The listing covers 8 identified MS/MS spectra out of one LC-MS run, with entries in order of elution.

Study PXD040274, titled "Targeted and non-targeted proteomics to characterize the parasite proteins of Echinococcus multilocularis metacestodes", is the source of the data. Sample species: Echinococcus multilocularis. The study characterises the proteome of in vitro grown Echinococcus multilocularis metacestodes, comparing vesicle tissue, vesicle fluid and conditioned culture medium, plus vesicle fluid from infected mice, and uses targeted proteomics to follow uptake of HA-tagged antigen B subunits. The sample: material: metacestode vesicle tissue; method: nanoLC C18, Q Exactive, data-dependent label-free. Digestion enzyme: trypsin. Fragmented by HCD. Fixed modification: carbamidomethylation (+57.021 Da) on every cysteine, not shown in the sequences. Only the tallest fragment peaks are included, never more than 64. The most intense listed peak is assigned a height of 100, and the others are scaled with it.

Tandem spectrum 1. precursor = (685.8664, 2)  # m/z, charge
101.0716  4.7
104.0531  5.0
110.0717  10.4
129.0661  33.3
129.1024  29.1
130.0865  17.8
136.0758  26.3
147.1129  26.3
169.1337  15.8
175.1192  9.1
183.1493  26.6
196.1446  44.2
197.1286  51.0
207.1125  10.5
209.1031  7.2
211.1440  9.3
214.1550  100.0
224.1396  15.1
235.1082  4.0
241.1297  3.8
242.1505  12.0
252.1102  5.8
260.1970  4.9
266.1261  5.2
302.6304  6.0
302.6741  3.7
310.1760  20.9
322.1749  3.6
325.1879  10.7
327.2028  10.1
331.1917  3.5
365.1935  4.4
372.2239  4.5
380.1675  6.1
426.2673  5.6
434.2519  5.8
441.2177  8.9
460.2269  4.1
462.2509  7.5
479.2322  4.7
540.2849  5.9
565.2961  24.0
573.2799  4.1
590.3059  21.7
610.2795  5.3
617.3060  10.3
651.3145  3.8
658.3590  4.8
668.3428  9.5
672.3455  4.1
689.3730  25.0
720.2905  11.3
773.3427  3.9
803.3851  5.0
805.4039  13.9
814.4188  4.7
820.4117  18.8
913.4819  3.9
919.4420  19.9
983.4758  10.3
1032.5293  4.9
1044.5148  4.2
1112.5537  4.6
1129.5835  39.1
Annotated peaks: 147.1129 -> y(1), 310.1760 -> y(2), 441.2177 -> y(3), 540.2849 -> y(4), 668.3428 -> y(5), 805.4039 -> y(6), 919.4420 -> y(7), 460.2269 -> y(7)++, 1032.5293 -> y(8), 1129.5835 -> y(9), 565.2961 -> y(9)++, 242.1505 -> b(2), 129.1024 -> y(1)-H2O, 130.0865 -> y(1)-NH3, 651.3145 -> y(5)-NH3, 1112.5537 -> y(9)-NH3, 224.1396 -> b(2)-H2O, 322.1749 -> b(3)-NH3, 814.4188 -> b(7)-NH3, 913.4819 -> b(8)-NH3, 101.0716 -> a(1), 214.1550 -> a(2), 183.1493 -> int IP-CO, 211.1440 -> int IP, 252.1102 -> int NH, 266.1261 -> int HQ, 325.1879 -> int PIN, 365.1935 -> int INH, 380.1675 -> int NHQ, 590.3059 -> int PINHQ, 689.3730 -> int PINHQV, 104.0531 -> Imm-M, 110.0717 -> Imm-H, 136.0758 -> Imm-Y
Candidate: QIPINHQVMYK
P(correct): 99%
Monoisotopic mass: 1369.7176 Da | Cleavages seen: 9 of 10 | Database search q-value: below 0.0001 | Protein: 26S proteasome non ATPase regulatory subunit 7 (EmuJ_000687300, A0A068Y4B6) | Position in protein: 234-244 | Protein's organism: Echinococcus multilocularis

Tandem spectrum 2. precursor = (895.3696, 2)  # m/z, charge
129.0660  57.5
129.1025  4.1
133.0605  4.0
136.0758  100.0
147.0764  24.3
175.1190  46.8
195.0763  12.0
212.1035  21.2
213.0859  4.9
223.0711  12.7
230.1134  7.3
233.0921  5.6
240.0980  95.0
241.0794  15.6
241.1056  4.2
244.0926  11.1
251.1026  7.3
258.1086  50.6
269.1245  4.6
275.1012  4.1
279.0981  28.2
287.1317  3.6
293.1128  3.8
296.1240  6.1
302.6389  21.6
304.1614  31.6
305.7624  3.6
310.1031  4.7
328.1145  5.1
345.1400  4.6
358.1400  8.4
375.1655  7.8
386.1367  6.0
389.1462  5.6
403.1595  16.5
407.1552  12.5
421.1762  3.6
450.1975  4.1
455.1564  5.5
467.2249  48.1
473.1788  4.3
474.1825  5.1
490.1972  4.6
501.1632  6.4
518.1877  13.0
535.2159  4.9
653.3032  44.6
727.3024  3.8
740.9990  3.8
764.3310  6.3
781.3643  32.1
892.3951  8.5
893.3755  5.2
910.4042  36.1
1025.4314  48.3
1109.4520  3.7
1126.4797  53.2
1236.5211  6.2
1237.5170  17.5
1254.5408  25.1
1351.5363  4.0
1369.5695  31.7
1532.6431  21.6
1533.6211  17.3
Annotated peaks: 175.1190 -> y(1), 304.1614 -> y(2), 467.2249 -> y(3), 653.3032 -> y(4), 781.3643 -> y(5), 910.4042 -> y(6), 1025.4314 -> y(7), 1126.4797 -> y(8), 1254.5408 -> y(9), 1369.5695 -> y(10), 1532.6431 -> y(11), 258.1086 -> b(2), 421.1762 -> b(3), 287.1317 -> y(2)-NH3, 450.1975 -> y(3)-NH3, 764.3310 -> y(5)-NH3, 892.3951 -> y(6)-H2O, 893.3755 -> y(6)-NH3, 1109.4520 -> y(8)-NH3, 1236.5211 -> y(9)-H2O, 1237.5170 -> y(9)-NH3, 240.0980 -> b(2)-H2O, 241.0794 -> b(2)-NH3, 403.1595 -> b(3)-H2O, 518.1877 -> b(4)-H2O, 230.1134 -> a(2), 244.0926 -> int DQ, 251.1026 -> int YD-CO, 275.1012 -> int YE-H2O, 279.0981 -> int YD, 293.1128 -> int YE, 345.1400 -> int DQT, 407.1552 -> int QYD, 474.1825 -> int QTDE, 535.2159 -> int QYDQ, 136.0758 -> Imm-Y
Candidate: EQYDQTDEQWYER
P(correct): 99%
Monoisotopic mass: 1788.7227 Da | Cleavages seen: 11 of 12 | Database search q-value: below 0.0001 | Protein: Antigen II/3 (elp, Q05768) | Position in protein: 161-173 | Protein's organism: Echinococcus multilocularis

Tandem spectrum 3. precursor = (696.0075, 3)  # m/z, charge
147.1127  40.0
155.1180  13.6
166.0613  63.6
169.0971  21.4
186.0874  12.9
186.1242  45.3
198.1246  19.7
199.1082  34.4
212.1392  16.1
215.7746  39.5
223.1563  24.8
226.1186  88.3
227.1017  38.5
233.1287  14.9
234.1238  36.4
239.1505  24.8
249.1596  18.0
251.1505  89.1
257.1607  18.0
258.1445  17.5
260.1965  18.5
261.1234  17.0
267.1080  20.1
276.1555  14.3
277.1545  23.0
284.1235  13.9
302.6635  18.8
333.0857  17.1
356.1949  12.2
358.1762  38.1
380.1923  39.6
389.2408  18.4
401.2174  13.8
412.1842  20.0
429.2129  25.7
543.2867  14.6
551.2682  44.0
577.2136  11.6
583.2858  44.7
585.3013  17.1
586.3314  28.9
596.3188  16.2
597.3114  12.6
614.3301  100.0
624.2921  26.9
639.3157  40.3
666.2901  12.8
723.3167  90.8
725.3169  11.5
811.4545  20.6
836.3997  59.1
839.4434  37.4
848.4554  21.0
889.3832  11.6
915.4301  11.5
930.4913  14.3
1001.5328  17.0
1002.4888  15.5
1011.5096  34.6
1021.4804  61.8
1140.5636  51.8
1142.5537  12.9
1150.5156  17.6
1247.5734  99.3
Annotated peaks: 147.1127 -> y(1), 260.1965 -> y(2), 551.2682 -> y(4), 666.2901 -> y(5), 723.3167 -> y(6), 836.3997 -> y(7), 1021.4804 -> y(9), 1150.5156 -> y(10), 1247.5734 -> y(11), 624.2921 -> y(11)++, 915.4301 -> y(16)++, 186.1242 -> b(2), 257.1607 -> b(3), 614.3301 -> b(6), 356.1949 -> b(7)++, 839.4434 -> b(8), 169.0971 -> b(2)-NH3, 239.1505 -> b(3)-H2O, 596.3188 -> b(6)-H2O, 586.3314 -> a(6), 284.1235 -> int PEG, 333.0857 -> int GDC, 358.1762 -> int PPY, 412.1842 -> int QPEG, 429.2129 -> int APPY, 583.2858 -> int PPYPQ
Candidate: GKAPPYPQPEGQLGDCMLK
P(correct): 99%
Monoisotopic mass: 2085.0023 Da | Cleavages seen: 13 of 18 | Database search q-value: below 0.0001 | Protein: Sh3 containing grb2 protein 3 (EmuJ_000903800, A0A068YDL5) | Position in protein: 81-99 | Protein's organism: Echinococcus multilocularis

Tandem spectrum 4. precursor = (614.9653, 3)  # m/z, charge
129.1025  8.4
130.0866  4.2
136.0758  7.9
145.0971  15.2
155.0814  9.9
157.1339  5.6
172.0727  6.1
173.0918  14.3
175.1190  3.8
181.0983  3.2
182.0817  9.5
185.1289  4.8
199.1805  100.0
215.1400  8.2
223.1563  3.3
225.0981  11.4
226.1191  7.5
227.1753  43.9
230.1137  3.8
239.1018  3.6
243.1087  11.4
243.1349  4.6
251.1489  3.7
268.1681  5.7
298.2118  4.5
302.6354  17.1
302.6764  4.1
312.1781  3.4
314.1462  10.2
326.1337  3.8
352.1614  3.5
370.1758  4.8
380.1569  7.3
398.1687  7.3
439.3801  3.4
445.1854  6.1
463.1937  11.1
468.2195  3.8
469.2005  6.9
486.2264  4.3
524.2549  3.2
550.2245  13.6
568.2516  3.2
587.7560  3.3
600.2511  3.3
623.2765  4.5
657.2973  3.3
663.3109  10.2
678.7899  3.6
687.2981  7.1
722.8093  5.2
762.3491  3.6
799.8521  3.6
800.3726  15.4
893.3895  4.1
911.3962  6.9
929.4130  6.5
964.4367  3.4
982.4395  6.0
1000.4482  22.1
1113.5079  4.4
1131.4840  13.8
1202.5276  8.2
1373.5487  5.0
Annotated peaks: 182.0817 -> y(1), 239.1018 -> y(2), 326.1337 -> y(3), 463.1937 -> y(4), 550.2245 -> y(5), 663.3109 -> y(6), 800.3726 -> y(7), 929.4130 -> y(8), 1000.4482 -> y(9), 1131.4840 -> y(10), 1202.5276 -> y(11), 687.2981 -> y(13)++, 722.8093 -> y(14)++, 227.1753 -> b(2), 298.2118 -> b(3), 445.1854 -> y(4)-H2O, 911.3962 -> y(8)-H2O, 982.4395 -> y(9)-H2O, 678.7899 -> y(13)-NH3++, 799.8521 -> y(16)-H2O++, 199.1805 -> a(2), 145.0971 -> int AT-CO, 155.0814 -> int AT-H2O, 157.1339 -> int LA-CO, 172.0727 -> int GN, 173.0918 -> int AT, 185.1289 -> int LA, 223.1563 -> int HL-CO, 225.0981 -> int SH, 230.1137 -> int TAG, 243.1087 -> int AGN, 251.1489 -> int HL, 314.1462 -> int AGNA, 136.0758 -> Imm-Y
Candidate: LLATAGNAMAEHLSHSGY
P(correct): 99%
Monoisotopic mass: 1841.8730 Da | Cleavages seen: 15 of 17 | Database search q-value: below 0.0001 | Protein: Profilin (EmuJ_000122100, A0A087VYZ7) | Position in protein: 109-126 | Protein's organism: Echinococcus multilocularis

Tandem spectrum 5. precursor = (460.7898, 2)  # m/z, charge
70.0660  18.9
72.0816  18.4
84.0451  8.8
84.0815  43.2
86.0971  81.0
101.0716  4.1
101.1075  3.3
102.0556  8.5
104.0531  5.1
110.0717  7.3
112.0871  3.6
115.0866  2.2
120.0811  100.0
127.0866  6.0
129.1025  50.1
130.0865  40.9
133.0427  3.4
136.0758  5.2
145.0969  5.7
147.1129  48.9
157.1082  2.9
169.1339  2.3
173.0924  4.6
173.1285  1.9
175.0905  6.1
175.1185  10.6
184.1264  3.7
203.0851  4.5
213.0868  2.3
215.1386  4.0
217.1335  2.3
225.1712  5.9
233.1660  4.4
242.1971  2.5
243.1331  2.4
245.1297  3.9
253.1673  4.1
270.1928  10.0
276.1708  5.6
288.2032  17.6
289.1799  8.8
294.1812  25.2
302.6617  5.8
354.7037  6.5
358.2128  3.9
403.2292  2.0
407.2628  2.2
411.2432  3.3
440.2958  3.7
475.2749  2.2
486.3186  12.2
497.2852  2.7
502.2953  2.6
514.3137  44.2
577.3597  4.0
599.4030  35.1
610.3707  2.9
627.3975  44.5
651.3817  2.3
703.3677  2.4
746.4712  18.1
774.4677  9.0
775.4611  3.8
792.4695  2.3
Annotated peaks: 147.1129 -> y(1), 294.1812 -> y(2), 407.2628 -> y(3), 651.3817 -> y(5), 270.1928 -> b(2), 514.3137 -> b(4), 627.3975 -> b(5), 774.4677 -> b(6), 129.1025 -> y(1)-H2O, 130.0865 -> y(1)-NH3, 276.1708 -> y(2)-H2O, 253.1673 -> b(2)-NH3, 497.2852 -> b(4)-NH3, 610.3707 -> b(5)-NH3, 242.1971 -> a(2), 486.3186 -> a(4), 599.4030 -> a(5), 746.4712 -> a(6), 217.1335 -> int PF-CO, 245.1297 -> int PF, 358.2128 -> int LPF, 70.0660 -> Imm-P, 84.0815 -> Imm-K-NH3, 86.0971 -> Imm-L/I, 101.1075 -> Imm-K, 112.0871 -> Imm-R-NH3, 120.0811 -> Imm-F
Candidate: RLPFLFK
P(correct): 98%
Monoisotopic mass: 919.5644 Da | Cleavages seen: 4 of 6 | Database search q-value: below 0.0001 | Protein: Probable mannose-6-phosphate isomerase (PMIH, Q9GP38) | Position in protein: 86-92 | Protein's organism: Echinococcus multilocularis

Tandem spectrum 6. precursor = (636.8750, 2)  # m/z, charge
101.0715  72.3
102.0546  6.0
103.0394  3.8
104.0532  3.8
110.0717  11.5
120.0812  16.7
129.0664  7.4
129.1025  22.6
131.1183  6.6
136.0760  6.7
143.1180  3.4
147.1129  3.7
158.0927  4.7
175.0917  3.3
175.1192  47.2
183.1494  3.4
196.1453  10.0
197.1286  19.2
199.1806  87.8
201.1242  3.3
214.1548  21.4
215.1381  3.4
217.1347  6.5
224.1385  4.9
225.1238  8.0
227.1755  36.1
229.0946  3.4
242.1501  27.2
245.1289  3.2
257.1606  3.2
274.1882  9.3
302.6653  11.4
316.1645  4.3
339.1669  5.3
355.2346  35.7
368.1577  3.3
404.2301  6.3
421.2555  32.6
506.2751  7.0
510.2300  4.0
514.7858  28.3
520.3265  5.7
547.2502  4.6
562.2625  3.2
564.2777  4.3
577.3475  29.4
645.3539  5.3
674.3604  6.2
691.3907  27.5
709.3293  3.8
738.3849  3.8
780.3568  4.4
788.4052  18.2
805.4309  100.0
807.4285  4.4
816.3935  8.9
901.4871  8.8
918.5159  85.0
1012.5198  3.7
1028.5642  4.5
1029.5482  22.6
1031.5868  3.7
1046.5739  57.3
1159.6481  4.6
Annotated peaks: 175.1192 -> y(1), 274.1882 -> y(2), 421.2555 -> y(3), 520.3265 -> y(4), 577.3475 -> y(5), 691.3907 -> y(6), 805.4309 -> y(7), 918.5159 -> y(8), 1046.5739 -> y(9), 1159.6481 -> y(10), 227.1755 -> b(2), 355.2346 -> b(3), 158.0927 -> y(1)-NH3, 257.1606 -> y(2)-NH3, 404.2301 -> y(3)-NH3, 674.3604 -> y(6)-NH3, 788.4052 -> y(7)-NH3, 901.4871 -> y(8)-NH3, 1029.5482 -> y(9)-NH3, 199.1806 -> a(2), 214.1548 -> int LQ-CO, 229.0946 -> int NN, 242.1501 -> int LQ, 101.0715 -> Imm-Q, 120.0812 -> Imm-F
Candidate: LLQINNGVFVR
P(correct): 99%
Monoisotopic mass: 1271.7350 Da | Cleavages seen: 10 of 10 | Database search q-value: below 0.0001 | Protein: Large ribosomal subunit protein uL30 (EmuJ_001122900, A0A068YJL4) | Position in protein: 198-208 | Protein's organism: Echinococcus multilocularis

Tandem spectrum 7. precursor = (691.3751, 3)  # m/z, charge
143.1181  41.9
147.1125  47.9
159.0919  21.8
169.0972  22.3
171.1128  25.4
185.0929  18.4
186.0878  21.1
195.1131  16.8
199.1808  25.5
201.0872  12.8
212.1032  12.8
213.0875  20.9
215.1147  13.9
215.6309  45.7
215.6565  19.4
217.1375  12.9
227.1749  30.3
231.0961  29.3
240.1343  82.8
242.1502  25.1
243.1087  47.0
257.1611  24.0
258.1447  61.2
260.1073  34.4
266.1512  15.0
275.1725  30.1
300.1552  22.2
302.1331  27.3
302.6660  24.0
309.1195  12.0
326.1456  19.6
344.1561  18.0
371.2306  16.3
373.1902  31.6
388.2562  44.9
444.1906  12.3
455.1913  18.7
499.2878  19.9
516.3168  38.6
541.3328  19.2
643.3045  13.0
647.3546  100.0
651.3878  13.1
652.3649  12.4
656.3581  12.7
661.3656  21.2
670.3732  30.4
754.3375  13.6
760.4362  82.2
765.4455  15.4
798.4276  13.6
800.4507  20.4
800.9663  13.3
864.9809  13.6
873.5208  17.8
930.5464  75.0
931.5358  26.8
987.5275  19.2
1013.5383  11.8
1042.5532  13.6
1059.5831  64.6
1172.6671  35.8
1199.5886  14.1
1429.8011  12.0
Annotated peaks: 147.1125 -> y(1), 275.1725 -> y(2), 388.2562 -> y(3), 516.3168 -> y(4), 647.3546 -> y(5), 760.4362 -> y(6), 873.5208 -> y(7), 930.5464 -> y(8), 1059.5831 -> y(9), 1172.6671 -> y(10), 1429.8011 -> y(12), 800.4507 -> y(14)++, 864.9809 -> y(15)++, 243.1087 -> b(3), 344.1561 -> b(4), 643.3045 -> b(7), 1013.5383 -> b(10), 1199.5886 -> b(12), 257.1611 -> y(2)-H2O, 258.1447 -> y(2)-NH3, 371.2306 -> y(3)-NH3, 499.2878 -> y(4)-NH3, 1042.5532 -> y(9)-NH3, 326.1456 -> b(4)-H2O, 455.1913 -> b(5)-H2O, 754.3375 -> b(8)-H2O, 215.1147 -> a(3), 143.1181 -> int AV-CO, 171.1128 -> int AV, 186.0878 -> int GQ, 199.1808 -> int II-CO, 201.0872 -> int EA, 213.0875 -> int TE-H2O, 227.1749 -> int II, 231.0961 -> int TE, 242.1502 -> int QL, 260.1073 -> int MQ, 300.1552 -> int EAV, 302.1331 -> int TEA, 373.1902 -> int IMQ
Candidate: GGQTEAVEKIEGIIMQLQK
P(correct): 99%
Monoisotopic mass: 2071.0983 Da | Cleavages seen: 14 of 18 | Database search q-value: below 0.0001 | Protein: Spectrin alpha actinin (EmuJ_000151600, A0A087VZH0) | Position in protein: 1157-1175 | Protein's organism: Echinococcus multilocularis

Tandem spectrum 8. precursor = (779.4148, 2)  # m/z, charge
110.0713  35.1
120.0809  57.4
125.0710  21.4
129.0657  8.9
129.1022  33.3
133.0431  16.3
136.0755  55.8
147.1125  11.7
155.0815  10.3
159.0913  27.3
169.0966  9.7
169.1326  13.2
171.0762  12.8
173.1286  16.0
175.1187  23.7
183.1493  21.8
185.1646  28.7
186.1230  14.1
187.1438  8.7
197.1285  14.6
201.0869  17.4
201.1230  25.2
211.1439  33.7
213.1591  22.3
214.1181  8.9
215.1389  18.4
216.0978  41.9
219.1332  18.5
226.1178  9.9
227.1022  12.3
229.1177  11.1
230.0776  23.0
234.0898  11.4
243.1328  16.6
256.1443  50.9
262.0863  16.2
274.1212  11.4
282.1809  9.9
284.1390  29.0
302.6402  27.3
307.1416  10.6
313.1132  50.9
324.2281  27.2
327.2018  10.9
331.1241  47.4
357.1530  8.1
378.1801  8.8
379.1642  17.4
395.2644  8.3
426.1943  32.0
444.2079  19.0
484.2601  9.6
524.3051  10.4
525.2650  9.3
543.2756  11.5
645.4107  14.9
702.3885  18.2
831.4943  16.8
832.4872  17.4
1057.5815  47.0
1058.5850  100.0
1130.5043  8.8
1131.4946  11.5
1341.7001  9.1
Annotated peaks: 219.1332 -> y(2), 379.1642 -> y(3), 702.3885 -> y(6), 230.0776 -> b(2), 331.1241 -> b(3), 444.2079 -> b(4), 543.2756 -> b(5), 201.1230 -> y(2)-H2O, 313.1132 -> b(3)-H2O, 426.1943 -> b(4)-H2O, 525.2650 -> b(5)-H2O, 133.0431 -> Imm-C(cam)
Candidate: DNTLVIEAPLLCTV
P(correct): 99%
Monoisotopic mass: 1556.8120 Da | Cleavages seen: 7 of 13 | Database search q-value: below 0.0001 | Protein: Major egg antigen p40 (EmuJ_000236400, A0A087W1D6) | Position in protein: 469-482 | Protein's organism: Echinococcus multilocularis